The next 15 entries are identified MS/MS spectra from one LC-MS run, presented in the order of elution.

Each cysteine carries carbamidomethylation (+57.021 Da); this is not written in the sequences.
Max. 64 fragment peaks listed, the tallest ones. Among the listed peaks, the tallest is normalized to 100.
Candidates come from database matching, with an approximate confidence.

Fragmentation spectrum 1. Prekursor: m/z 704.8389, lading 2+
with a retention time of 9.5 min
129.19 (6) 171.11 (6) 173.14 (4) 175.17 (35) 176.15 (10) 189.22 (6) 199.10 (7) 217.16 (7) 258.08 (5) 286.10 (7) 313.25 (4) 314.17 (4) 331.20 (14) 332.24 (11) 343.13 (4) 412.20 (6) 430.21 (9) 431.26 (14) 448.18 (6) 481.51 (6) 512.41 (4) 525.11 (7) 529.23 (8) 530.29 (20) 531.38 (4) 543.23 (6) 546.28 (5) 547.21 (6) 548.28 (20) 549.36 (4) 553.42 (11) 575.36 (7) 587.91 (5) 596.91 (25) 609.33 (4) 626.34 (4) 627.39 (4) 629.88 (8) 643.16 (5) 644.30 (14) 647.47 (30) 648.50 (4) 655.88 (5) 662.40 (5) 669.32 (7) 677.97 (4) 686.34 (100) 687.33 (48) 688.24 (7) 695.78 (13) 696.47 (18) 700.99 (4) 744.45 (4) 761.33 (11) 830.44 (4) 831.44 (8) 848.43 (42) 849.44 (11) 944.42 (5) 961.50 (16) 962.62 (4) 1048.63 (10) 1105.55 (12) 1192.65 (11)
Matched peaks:
- y1-H2O, 129.19
- a2, 189.22
- b2-H2O, 199.10
- b2, 217.16
- y2-NH3, 258.08
- b3-H2O, 286.10
- b4-H2O, 343.13
- b5-H2O, 430.21
- y3, 431.26
- b5, 448.18
- y4-NH3, 529.23
- b6-H2O, 543.23
- y4, 546.28
- y10++, 553.42
- y11++, 596.91
- y5 or y12++, 647.47
- p-H2O++, 695.78
- y6, 761.33
- y7-H2O, 830.44
- y7-NH3, 831.44
- y7, 848.43
- y7 isotope, 849.44
- y8-NH3, 944.42
- y8, 961.50
- y8 isotope, 962.62
- y9, 1048.63
- y10, 1105.55
- y11, 1192.65
Putative peptide: DTSGSISNTDRQK, probability 0.99

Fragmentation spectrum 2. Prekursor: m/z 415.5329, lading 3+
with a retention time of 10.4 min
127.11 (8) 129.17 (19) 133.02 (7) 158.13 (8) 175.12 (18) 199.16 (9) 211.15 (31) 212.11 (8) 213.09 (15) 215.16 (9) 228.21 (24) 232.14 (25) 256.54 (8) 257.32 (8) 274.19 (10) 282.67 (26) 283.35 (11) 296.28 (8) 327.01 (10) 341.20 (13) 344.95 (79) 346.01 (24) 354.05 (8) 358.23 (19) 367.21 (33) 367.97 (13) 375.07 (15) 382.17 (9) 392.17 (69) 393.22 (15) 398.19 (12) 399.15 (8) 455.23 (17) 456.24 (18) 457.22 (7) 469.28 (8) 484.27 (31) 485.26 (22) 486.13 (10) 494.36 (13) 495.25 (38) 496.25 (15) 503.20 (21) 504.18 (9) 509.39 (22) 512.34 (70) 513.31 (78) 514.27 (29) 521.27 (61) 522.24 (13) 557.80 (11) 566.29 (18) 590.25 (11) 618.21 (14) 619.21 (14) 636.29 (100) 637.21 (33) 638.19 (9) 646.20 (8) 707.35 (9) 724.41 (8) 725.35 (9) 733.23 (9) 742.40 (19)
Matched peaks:
- y1-NH3, 158.13
- y1, 175.12
- b2-NH3, 211.15
- y2-NH3, 215.16
- b2, 228.21
- y2, 232.14
- b6-H2O++, 296.28
- b3, 341.20
- y6++, 367.21
- y3, 392.17
- y3 isotope, 393.22
- b4, 455.23
- b5-H2O, 494.36
- y4-H2O, 503.20
- y9++, 509.39
- b5, 512.34
- y4, 521.27
- y4 isotope, 522.24
- y5, 636.29
- y5 isotope, 637.21
- b7, 724.41
Putative peptide: ARINGPDECGR, probability 0.99

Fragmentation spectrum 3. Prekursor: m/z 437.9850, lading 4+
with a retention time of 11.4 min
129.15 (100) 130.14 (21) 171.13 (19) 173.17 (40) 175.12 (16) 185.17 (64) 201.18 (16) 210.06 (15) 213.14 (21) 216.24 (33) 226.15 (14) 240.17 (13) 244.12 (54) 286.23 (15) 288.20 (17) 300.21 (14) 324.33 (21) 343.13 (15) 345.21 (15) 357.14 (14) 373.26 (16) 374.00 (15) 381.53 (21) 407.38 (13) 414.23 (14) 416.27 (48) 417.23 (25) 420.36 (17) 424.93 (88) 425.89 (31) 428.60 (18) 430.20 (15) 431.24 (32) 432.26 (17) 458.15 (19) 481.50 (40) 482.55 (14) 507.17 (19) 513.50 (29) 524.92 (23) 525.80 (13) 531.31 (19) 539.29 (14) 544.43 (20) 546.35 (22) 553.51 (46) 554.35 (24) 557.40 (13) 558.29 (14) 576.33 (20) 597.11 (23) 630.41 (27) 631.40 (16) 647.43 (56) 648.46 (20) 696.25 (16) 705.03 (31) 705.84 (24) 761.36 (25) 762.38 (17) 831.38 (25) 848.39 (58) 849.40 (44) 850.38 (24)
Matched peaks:
- y1-H2O, 129.15
- b3++, 171.13
- a2, 185.17
- b2, 213.14
- y3++, 216.24
- y5++ or b3-NH3, 324.33
- y3-NH3, 414.23
- y7++, 424.93
- y3, 431.24
- y8++, 481.50
- y9++, 524.92
- b5-H2O, 539.29
- y4, 546.35
- y10++, 553.51
- b5, 557.40
- y11++, 597.11
- y5 or y12++, 647.43
- y13++, 705.03
- y6, 761.36
- y7-NH3, 831.38
- y7, 848.39
Putative peptide: VIKDTSGSISNTDRQK, probability 0.99

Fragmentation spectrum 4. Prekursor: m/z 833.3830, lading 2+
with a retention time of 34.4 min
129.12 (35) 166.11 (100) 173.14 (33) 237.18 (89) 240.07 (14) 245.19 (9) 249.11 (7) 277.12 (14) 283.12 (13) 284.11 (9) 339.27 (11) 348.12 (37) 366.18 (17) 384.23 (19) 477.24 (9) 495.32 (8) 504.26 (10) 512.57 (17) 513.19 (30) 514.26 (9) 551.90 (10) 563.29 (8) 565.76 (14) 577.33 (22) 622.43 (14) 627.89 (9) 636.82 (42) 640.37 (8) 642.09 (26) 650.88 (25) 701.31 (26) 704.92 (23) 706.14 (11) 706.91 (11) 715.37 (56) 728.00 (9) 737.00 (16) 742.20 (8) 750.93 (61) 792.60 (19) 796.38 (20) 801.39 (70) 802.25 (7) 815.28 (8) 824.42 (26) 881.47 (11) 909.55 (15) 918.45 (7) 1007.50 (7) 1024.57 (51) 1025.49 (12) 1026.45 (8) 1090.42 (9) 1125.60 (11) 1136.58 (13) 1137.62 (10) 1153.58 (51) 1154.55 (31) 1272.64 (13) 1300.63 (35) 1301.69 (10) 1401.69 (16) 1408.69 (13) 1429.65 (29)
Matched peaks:
- y1, 166.11
- y2, 237.18
- b3, 283.12
- y3-H2O, 348.12
- y3 or b4-H2O, 366.18
- b4, 384.23
- b5-NH3, 495.32
- y4, 513.19
- y4 isotope, 514.26
- b10++, 577.33
- b6-H2O, 622.43
- b6, 640.37
- b11++, 650.88
- b12++, 715.37
- b13++, 750.93
- b7, 796.38
- p-H2O++, 824.42
- b8, 909.55
- b9-NH3, 1007.50
- b9, 1024.57
- b9 isotope, 1025.49
- y8, 1026.45
- a10, 1125.60
- b10-NH3, 1136.58
- b10-NH3 isotope, 1137.62
- b10, 1153.58
- y9, 1154.55
- a11, 1272.64
- b11, 1300.63
- b11 isotope, 1301.69
- a12, 1401.69
- b12, 1429.65
Putative peptide: [Gln->pyro-Glu]-QGNTKQRIDEFEAM[Oxidation], probability 0.99

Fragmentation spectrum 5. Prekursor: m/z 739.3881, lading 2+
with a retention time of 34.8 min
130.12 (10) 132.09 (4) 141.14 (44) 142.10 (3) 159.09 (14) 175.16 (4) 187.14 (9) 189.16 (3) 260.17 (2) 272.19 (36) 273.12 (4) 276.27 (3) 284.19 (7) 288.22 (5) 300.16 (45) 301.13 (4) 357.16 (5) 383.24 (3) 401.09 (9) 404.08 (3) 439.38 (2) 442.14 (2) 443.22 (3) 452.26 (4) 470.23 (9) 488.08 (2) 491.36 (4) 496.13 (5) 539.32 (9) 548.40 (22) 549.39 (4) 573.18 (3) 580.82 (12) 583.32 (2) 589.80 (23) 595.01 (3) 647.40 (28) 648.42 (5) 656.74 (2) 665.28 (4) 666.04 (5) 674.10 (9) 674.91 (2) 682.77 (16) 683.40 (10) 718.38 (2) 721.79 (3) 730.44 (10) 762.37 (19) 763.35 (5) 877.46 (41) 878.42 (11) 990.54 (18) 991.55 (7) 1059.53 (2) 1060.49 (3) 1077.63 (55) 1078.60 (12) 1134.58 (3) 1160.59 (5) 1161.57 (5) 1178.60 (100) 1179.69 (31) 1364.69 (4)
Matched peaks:
- imm. W, 159.09
- y1, 175.16
- a2, 272.19
- y2, 276.27
- b2, 300.16
- b3-H2O, 383.24
- b3, 401.09
- b4-H2O, 470.23
- y4, 491.36
- y10++, 539.32
- y5, 548.40
- y5 isotope, 549.39
- y11-H2O++, 580.82
- b5-H2O, 583.32
- y11++, 589.80
- y6, 647.40
- y6 isotope, 648.42
- y12-H2O++, 674.10
- y12++, 682.77
- p-H2O++, 730.44
- y7, 762.37
- y7 isotope, 763.35
- y8, 877.46
- y8 isotope, 878.42
- y9, 990.54
- y9 isotope, 991.55
- y10-H2O, 1059.53
- y10-NH3, 1060.49
- y10, 1077.63
- y10 isotope, 1078.60
- y11-H2O, 1160.59
- y11, 1178.60
- y11 isotope, 1179.69
- y12, 1364.69
Putative peptide: IWTSIDDVGSKTR, probability 0.99

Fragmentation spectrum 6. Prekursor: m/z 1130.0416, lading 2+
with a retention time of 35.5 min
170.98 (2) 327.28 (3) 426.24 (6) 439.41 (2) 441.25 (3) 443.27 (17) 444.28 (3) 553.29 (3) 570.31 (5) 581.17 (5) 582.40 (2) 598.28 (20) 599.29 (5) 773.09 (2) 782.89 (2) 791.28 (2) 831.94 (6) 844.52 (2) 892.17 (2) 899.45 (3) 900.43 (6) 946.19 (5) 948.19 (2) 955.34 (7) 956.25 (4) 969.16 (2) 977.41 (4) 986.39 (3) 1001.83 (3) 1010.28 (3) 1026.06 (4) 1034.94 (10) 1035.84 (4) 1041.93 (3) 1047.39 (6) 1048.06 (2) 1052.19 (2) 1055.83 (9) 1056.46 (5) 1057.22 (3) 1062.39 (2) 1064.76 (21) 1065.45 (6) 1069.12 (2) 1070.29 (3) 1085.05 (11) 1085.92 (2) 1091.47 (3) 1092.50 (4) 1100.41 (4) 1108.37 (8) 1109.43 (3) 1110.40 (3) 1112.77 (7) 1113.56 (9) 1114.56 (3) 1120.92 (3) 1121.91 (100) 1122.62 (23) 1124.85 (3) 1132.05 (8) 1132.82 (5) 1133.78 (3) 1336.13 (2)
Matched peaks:
- b3, 327.28
- y3-NH3, 426.24
- a5, 441.25
- y3, 443.27
- y3 isotope, 444.28
- a6, 570.31
- b6-NH3, 581.17
- b6, 598.28
- b6 isotope, 599.29
- y12++, 782.89
- b8-NH3, 791.28
- b18++, 1055.83
- b10, 1056.46
- b11, 1113.56
- b11 isotope, 1114.56
- p-NH3++, 1121.91
Putative peptide: RGIAAEPLFTGYCNHEHRM, probability 0.90

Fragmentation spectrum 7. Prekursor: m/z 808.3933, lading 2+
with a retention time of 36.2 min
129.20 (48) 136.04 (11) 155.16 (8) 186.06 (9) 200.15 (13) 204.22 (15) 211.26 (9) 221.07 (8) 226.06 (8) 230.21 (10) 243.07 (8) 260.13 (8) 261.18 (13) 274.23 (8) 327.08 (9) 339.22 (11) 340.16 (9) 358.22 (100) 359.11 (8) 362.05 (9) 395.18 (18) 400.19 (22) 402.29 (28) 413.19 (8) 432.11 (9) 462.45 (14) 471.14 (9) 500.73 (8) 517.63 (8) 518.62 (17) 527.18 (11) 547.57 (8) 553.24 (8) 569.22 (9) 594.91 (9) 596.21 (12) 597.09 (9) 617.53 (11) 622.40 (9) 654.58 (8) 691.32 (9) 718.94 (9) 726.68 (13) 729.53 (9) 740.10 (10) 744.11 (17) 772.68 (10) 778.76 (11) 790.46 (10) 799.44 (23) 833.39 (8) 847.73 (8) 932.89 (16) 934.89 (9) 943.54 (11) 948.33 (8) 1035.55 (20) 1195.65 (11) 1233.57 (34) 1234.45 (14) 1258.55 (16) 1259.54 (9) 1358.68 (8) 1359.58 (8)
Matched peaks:
- y1-H2O, 129.20
- y2-H2O, 186.06
- y2, 204.22
- b2, 221.07
- y3-H2O, 243.07
- y3, 261.18
- y4, 358.22
- y4 isotope, 359.11
- b4, 395.18
- a5, 553.24
- y7, 691.32
- p-H2O++, 799.44
- y10, 1035.55
- b11, 1258.55
- b11 isotope, 1259.54
Putative peptide: YGSSWSEKYGIPGGK, probability 0.99

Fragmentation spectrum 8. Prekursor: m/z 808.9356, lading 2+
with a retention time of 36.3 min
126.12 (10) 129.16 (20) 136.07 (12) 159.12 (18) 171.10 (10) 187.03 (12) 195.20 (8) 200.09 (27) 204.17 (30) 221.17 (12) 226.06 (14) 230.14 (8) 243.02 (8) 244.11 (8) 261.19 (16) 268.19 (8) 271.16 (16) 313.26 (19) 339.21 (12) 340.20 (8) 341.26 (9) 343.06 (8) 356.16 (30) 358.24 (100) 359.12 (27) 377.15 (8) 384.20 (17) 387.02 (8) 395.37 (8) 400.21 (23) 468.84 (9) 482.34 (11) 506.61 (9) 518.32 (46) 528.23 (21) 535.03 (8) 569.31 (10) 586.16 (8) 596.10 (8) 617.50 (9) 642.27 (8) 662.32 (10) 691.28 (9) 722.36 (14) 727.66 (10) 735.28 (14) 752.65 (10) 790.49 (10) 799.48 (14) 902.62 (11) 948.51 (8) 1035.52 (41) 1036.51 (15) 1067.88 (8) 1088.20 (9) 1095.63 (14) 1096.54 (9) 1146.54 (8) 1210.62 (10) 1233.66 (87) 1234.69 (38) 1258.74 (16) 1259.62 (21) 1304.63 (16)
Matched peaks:
- b2, 129.16
- b3, 200.09
- b4, 313.26
- a5, 356.16
- b5, 384.20
- y4, 482.34
- y10++, 518.32
- y12++, 617.50
- y5, 642.27
- y10, 1035.52
- y10 isotope, 1036.51
- y12, 1233.66
- y12 isotope, 1234.69
- y13, 1304.63
Putative peptide: GAALAPTPGPAACPLPR, probability 0.90

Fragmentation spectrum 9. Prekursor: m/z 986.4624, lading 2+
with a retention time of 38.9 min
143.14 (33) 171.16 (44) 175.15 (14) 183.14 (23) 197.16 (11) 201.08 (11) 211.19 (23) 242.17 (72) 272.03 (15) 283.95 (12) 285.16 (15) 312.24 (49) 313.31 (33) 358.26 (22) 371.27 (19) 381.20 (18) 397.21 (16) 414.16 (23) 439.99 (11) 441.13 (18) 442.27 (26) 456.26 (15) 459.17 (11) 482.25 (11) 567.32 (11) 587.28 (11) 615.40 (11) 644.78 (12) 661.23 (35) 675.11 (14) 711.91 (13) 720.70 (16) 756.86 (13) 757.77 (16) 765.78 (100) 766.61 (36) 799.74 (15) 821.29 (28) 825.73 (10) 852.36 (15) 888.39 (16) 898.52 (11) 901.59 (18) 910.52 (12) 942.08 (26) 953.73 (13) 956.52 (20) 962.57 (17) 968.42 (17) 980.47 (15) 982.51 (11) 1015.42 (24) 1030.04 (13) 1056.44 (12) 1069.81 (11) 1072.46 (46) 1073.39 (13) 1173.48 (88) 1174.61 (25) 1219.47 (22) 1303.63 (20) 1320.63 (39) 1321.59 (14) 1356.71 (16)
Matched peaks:
- a2, 143.14
- b2, 171.16
- y1, 175.15
- b3, 242.17
- a4, 285.16
- y2, 312.24
- y3, 441.13
- b5, 442.27
- y9++, 587.28
- y10++, 661.23
- y12++, 765.78
- y6, 852.36
- y15++, 901.59
- y7, 1015.42
- y8, 1072.46
- y8 isotope, 1073.39
- y9, 1173.48
- y9 isotope, 1174.61
- y10, 1320.63
- y10 isotope, 1321.59
Putative peptide: GIAAEPLFTGYCNHEHR, probability 0.99

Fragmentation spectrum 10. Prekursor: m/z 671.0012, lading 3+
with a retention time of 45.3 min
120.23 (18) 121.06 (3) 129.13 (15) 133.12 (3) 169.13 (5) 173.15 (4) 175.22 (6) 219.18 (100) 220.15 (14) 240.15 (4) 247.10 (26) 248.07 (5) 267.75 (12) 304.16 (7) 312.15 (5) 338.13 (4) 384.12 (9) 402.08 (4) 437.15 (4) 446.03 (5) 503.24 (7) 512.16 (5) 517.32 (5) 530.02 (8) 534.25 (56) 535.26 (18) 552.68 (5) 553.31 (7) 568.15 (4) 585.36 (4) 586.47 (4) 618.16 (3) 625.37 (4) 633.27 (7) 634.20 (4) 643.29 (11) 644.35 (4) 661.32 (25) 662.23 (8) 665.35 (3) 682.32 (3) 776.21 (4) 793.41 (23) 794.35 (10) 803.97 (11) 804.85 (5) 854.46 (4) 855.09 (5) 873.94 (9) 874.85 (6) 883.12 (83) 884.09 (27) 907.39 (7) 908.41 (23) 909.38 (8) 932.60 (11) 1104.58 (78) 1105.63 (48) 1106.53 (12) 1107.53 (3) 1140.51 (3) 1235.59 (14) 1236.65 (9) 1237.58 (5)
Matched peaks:
- y1, 175.22
- a2, 219.18
- b2, 247.10
- y4++, 267.75
- b3, 304.16
- y2, 338.13
- y3, 437.15
- y4, 534.25
- y4 isotope, 535.26
- y5, 633.27
- y11++, 682.32
- y6, 793.41
- y6 isotope, 794.35
- y14++, 803.97
- y15++, 854.46
- y16-H2O++, 873.94
- y16++, 883.12
- b9, 907.39
- y7, 908.41
- y7 isotope, 909.38
- y17++, 932.60
- y9, 1104.58
- y9 isotope, 1105.63
- y10, 1235.59
- y10 isotope, 1236.65
Putative peptide: FVGTGGEKMPVDCVPVYR, probability 0.99

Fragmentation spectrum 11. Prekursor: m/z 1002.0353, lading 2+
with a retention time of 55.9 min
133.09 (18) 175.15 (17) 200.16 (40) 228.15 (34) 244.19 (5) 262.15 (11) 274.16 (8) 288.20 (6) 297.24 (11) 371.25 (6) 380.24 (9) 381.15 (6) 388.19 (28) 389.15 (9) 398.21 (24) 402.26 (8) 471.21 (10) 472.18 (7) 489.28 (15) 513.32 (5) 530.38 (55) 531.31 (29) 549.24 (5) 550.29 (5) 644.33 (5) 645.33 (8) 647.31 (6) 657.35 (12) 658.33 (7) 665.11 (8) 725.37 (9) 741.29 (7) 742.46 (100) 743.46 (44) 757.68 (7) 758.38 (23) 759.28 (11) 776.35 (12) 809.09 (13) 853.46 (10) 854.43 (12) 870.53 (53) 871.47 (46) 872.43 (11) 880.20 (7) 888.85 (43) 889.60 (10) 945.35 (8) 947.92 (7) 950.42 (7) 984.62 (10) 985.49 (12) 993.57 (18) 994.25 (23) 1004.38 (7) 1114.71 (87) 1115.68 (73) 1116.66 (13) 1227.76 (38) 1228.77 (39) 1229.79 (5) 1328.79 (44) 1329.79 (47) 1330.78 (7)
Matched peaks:
- y1, 175.15
- a2, 200.16
- b2, 228.15
- y2, 274.16
- b3-NH3, 371.25
- b3, 388.19
- b3 isotope, 389.15
- y3, 402.26
- b4-H2O, 471.21
- b4, 489.28
- y4-NH3, 513.32
- y4, 530.38
- y5, 645.33
- a5, 647.31
- b5-H2O, 657.35
- y11++, 665.11
- y6-NH3, 725.37
- y6, 742.46
- y6 isotope, 743.46
- b6-H2O, 758.38
- b6, 776.35
- y7-NH3, 853.46
- y7, 870.53
- y14++, 888.85
- b7, 889.60
- y15++, 945.35
- b8-H2O or y8-NH3, 984.62
- b8-NH3, 985.49
- y9, 1114.71
- y9 isotope, 1115.68
- y10, 1227.76
- y11, 1328.79
Putative peptide: NLCTWTILMKPDQKVR, probability 0.99

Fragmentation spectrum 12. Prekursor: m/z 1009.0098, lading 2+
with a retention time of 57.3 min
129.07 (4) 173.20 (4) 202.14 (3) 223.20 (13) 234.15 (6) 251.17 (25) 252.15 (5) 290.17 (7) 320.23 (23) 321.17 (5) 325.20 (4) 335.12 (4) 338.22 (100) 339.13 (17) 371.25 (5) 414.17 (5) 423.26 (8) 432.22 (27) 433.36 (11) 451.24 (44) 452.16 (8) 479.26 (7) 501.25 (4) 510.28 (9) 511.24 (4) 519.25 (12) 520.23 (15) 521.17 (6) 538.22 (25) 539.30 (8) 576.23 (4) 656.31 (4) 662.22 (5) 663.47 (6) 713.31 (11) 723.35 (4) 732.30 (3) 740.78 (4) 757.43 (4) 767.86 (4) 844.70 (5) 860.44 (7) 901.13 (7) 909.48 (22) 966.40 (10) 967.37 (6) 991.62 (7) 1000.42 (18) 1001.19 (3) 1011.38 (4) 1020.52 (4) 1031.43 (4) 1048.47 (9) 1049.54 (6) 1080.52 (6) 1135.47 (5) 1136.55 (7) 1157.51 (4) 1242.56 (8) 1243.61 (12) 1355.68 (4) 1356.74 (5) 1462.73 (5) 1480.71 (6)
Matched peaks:
- y1-H2O, 129.07
- a2, 173.20
- y2, 234.15
- b3-H2O, 320.23
- y3, 335.12
- b3, 338.22
- y4-H2O, 414.17
- a4, 423.26
- y4, 432.22
- b4, 451.24
- b4 isotope, 452.16
- y5-H2O, 501.25
- a5, 510.28
- y5, 519.25
- b5-H2O, 520.23
- b5-H2O isotope, 521.17
- b5, 538.22
- b5 isotope, 539.30
- y6, 656.31
- y7, 713.31
- b7-NH3, 732.30
- y8, 860.44
- y10-H2O, 1136.55
- b10, 1157.51
- y13-NH3, 1462.73
- b13-H2O, 1480.71
Putative peptide: SLHLSPNNFFFGHSPTSK, probability 0.90

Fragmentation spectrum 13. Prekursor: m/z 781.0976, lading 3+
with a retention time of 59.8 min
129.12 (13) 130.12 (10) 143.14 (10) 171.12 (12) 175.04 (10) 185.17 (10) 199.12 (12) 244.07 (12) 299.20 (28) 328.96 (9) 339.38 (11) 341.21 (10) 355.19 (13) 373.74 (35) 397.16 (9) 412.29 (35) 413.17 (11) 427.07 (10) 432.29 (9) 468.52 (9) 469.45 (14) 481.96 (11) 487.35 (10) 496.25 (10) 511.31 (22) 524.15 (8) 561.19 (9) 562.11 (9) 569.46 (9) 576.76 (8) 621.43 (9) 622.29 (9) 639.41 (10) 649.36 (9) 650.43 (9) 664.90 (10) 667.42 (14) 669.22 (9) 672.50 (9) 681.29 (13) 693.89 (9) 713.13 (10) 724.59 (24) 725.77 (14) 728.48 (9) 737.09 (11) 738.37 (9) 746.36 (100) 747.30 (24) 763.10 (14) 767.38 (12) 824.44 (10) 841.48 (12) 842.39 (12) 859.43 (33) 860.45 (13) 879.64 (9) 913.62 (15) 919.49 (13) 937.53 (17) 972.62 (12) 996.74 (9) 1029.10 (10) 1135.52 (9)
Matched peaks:
- y1-H2O, 129.12
- a2, 143.14
- b2, 171.12
- b3, 299.20
- y8++, 373.74
- b4, 412.29
- b4 isotope, 413.17
- b5, 511.31
- b6, 639.41
- y7, 649.36
- y16++, 738.37
- y8, 746.36
- y8 isotope, 747.30
- b7, 767.38
- y9-H2O, 841.48
- y9, 859.43
- y9 isotope, 860.45
- b9-H2O or b19++, 919.49
- b9, 937.53
- y10, 972.62
- y23++, 1135.52
Putative peptide: AVQLVQQVASSNGSILPSGLSASK, probability 0.99

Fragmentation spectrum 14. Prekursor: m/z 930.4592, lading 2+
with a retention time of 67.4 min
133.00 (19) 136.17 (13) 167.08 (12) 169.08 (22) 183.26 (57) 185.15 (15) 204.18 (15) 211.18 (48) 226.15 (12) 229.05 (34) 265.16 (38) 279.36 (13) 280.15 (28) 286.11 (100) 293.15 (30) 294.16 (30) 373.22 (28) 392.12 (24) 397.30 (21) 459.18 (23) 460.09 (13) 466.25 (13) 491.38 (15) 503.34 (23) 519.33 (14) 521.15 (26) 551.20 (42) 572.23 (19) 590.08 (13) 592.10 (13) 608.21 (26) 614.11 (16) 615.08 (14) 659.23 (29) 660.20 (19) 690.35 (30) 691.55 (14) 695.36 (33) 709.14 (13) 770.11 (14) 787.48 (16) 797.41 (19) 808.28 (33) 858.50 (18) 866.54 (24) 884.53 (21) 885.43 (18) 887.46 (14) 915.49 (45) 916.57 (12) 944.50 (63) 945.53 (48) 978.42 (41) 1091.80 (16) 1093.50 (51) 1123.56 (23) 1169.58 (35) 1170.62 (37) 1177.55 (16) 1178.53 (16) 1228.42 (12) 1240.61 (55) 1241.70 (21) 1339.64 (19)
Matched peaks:
- y2, 204.18
- a2, 265.16
- b2, 293.15
- b3, 392.12
- b4, 521.15
- y5, 551.20
- y6, 608.21
- y7, 695.36
- y8, 808.28
- y10, 978.42
- y11, 1093.50
- y12, 1240.61
- y12 isotope, 1241.70
- y13, 1339.64
Putative peptide: EYVEVFDGLLSGPSYGK, probability 0.99

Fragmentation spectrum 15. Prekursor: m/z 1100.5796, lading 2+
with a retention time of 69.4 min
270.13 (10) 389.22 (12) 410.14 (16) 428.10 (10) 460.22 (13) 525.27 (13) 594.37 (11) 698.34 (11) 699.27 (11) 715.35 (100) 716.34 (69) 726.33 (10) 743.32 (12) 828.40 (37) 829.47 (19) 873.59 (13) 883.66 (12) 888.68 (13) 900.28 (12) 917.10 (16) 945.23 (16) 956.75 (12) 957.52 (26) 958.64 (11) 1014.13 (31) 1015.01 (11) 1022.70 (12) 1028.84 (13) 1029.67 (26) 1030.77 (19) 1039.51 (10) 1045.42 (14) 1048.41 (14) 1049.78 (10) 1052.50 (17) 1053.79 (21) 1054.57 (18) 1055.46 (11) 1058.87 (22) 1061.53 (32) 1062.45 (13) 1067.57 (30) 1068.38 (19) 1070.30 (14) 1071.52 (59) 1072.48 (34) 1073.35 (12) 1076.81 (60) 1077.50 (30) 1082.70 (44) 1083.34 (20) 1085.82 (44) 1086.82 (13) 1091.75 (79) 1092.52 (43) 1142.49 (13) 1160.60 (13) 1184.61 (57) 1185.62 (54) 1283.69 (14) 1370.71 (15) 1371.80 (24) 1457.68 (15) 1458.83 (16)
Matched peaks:
- y2-H2O or b3-H2O, 270.13
- y3 or b4, 389.22
- b5-H2O, 428.10
- y4, 460.22
- b6-H2O, 525.27
- y7-NH3, 698.34
- y7, 715.35
- b8, 743.32
- y8, 828.40
- y8 isotope, 829.47
- y9, 957.52
- y9 isotope, 958.64
- y10, 1071.52
- y10 isotope, 1072.48
- p-H2O++, 1091.75
- y11, 1184.61
- y12, 1283.69
- y13, 1370.71
- y14, 1457.68
- y14 isotope, 1458.83
Putative peptide: EASTGPSLSSVLNELPSAATLR, probability 0.99

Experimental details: Organism: Sus scrofa domesticus. The study asks which proteins in seminal plasma extracellular vesicles relate to sperm motility in boars. Eight Duroc boars were split into high and low sperm motility groups (four each), and vesicle proteomes were compared by label-free LC-MS/MS alongside whole-transcriptome sequencing. Sample details: strain: Duroc; material: seminal plasma extracellular vesicles; method: nano-LC C18, Orbitrap Fusion Lumos, positive mode, data-dependent acquisition. Digestion: trypsin. Method used for fragmentation: HCD. Low-resolution MS/MS; allow 0.5 m/z on fragment masses.